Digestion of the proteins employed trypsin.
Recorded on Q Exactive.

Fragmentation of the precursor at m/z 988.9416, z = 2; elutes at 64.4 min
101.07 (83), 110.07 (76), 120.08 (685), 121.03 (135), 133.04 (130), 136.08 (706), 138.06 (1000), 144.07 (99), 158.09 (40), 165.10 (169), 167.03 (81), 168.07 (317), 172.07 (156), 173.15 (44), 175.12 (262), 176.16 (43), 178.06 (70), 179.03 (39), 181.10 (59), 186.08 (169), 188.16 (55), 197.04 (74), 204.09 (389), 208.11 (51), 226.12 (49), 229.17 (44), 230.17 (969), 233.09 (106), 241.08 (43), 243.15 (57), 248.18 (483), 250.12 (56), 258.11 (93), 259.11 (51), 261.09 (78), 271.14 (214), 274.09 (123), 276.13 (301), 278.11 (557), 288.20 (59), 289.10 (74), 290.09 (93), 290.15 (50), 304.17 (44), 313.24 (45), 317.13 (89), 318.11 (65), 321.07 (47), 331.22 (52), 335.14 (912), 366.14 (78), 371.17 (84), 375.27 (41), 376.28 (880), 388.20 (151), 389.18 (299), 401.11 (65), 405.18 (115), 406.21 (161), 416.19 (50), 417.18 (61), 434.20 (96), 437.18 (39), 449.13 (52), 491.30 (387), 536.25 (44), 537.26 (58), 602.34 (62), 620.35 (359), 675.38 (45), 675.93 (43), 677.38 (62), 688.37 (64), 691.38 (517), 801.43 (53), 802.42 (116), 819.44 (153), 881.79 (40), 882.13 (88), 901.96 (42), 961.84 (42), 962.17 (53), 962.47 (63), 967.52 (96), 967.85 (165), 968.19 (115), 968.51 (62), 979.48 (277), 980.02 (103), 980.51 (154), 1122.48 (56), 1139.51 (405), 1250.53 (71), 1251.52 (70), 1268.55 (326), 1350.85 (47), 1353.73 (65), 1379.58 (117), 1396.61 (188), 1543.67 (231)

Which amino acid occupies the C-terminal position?
Lysine, K.

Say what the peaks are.
intact tag (230.17), b3 (335.14), y1 (376.28), imm Y (136.08), imm F (120.08), b2 (278.11), y4 (691.38), y7 (1139.51), y2 (491.30), y3 (620.35), y8 (1268.55), internal FQ (276.13), y6 (979.48), y10 (1543.67), internal NGV (271.14), y9 (1396.61), a4 (406.21), internal NG (172.07), y5 (819.44), imm C(cam) (133.04), y9-NH3 (1379.58), y5-NH3 (802.42), internal FQE (405.18), b4 (434.20), internal QE (258.11), b3-H2O (317.13), imm Q (101.07), b2-NH3 (261.09), internal C(+57.02)Q (289.10), y8-H2O (1250.53), y8-NH3 (1251.52), b3-NH3 (318.11), y3-H2O (602.34), b4-NH3 (417.18), y7-NH3 (1122.48), a2 (250.12), y5-H2O (801.43), internal C(+57.02)C(+57.02)Q (449.13), b4-H2O (416.19), internal C(+57.02)C(+57.02) (321.07), internal GVF (304.17)

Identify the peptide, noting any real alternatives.
YNGVFQEC(+57.02)C(+57.02)QAEDK(+229.16)
Confidence in the match: almost certain

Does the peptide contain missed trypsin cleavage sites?
No site was missed.